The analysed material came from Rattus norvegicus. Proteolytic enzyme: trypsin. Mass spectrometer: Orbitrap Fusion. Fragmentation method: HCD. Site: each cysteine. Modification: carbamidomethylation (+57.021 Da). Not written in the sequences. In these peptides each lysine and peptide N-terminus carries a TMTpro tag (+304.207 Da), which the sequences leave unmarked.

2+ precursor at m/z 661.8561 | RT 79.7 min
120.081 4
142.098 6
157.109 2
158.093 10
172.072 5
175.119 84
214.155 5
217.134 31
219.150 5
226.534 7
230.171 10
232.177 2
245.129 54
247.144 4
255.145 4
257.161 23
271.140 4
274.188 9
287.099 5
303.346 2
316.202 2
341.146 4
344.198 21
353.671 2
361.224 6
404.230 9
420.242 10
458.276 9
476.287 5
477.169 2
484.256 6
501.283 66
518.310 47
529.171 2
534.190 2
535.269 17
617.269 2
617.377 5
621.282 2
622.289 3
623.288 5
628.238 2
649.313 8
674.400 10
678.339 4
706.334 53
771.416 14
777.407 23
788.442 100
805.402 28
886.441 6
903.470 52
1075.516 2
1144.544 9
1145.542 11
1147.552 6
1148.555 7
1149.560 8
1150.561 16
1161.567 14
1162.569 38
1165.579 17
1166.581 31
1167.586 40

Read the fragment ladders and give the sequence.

From precursor m/z 661.8561 and charge 2+, the neutral mass comes to 1321.698 Da.

Here is the y series, read from the C-terminus and starting from water plus a proton (19.018):
y1 175.119: +156.101 = R
y2 274.188: +99.069 = V
y4 518.310: +244.122 = a gap that may be F + P, or L/I + M (this step gives no order)
y5 617.377: +99.067 = V
y6 674.400: +57.023 = G
y7 788.442: +114.042 = N
y8 903.470: +115.028 = D
The whole peptide (MH+) lies 419.23 above the last y ion, matching D with the terminal +304.21

The b-ion series, read from the N-terminus, with a start of 1.007 (one proton):
b1 420.242: +419.235 = D with the terminal +304.21
b2 535.269: +115.027 = D
b3 649.313: +114.044 = N
b4 706.334: +57.021 = G
b5 805.402: +99.068 = V

Putting the steps together: DDNGV[244.122 Da]VR. This is not a full sequence.

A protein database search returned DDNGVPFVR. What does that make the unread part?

The gap of 244.122 is PF, calculated 244.121.
Peptide mass: 1321.695 Da (calculated).

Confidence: near certain
Explained peaks: y1 = 175.119; y2 = 274.188; y4 = 518.310; y5 = 617.377; y6 = 674.400; y7 = 788.442; y8 = 903.470; b1 = 420.242; b2 = 535.269; b3 = 649.313; b4 = 706.334; b5 = 805.402; y1-18 = 157.109; y1-17 = 158.093; y2-17 = 257.161; y3-17 = 404.230; y4-17 = 501.283; y7-17 = 771.416; y8-17 = 886.441; a4 = 678.339; a5 = 777.407; internal-NG = 172.072; internal-PF-28 = 217.134; internal-FV-28 = 219.150; internal-PF = 245.129; internal-FV = 247.144; internal-NGV = 271.140; internal-DNG = 287.099; internal-VPF = 344.198; imm(F) = 120.081